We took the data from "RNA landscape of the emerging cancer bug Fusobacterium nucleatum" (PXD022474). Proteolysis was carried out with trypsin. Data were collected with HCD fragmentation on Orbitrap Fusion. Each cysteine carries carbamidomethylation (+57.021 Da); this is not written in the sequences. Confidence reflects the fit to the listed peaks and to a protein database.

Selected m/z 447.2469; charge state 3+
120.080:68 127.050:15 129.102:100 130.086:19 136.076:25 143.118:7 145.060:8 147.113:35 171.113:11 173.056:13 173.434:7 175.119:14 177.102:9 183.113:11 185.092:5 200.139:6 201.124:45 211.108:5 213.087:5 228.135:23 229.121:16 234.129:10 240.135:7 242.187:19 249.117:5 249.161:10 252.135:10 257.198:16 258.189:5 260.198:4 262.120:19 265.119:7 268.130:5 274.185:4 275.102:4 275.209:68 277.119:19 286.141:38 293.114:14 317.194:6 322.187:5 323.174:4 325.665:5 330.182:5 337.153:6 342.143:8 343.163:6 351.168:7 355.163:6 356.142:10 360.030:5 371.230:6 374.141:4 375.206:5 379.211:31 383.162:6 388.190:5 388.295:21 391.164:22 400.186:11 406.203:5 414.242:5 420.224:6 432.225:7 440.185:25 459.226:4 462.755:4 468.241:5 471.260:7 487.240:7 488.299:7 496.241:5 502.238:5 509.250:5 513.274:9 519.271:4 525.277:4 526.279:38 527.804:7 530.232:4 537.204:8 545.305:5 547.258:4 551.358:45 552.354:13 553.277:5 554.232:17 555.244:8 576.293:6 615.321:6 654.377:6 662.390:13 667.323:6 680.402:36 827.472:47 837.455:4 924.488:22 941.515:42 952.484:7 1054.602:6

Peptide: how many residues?
The peptide is 11 residues long.

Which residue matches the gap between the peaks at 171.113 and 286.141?
Subtraction gives 115.028, which matches the residue mass of aspartate (D) (115.027).

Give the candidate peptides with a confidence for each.
  IGDLNFEYIKK	confident

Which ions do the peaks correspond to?
129.10 y1-H2O, 275.21 y2, 120.08 Imm-F, 827.47 y6, 551.36 y4, 941.52 y7, 286.14 b3, 680.40 y5, 147.11 y1, 136.08 Imm-Y, 440.19 internal-FEY, 391.16 internal-NFE, 924.49 y7-NH3, 388.30 y3, 130.09 y1-NH3, 257.20 y2-H2O, 662.39 y5-H2O, 171.11 b2, 400.19 internal-GDLN, 513.27 b5, 471.26 y7++, 527.80 y8++, 143.12 a2, 343.16 internal-DLN, 1054.60 y8, 496.24 b5-NH3, 388.19 internal-EYI-H2O, 414.24 y6++, 375.21 internal-LNF, 268.13 b3-H2O, 406.20 internal-EYI, 462.76 y7-NH3++

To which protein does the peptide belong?
threonine ammonia-lyase (ilvA, D5RDB3), residues 236 to 246.

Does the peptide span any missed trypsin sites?
1, after K10.

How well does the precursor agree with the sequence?
Taking 447.2467 as the calculated m/z, the error equals +0.4 ppm.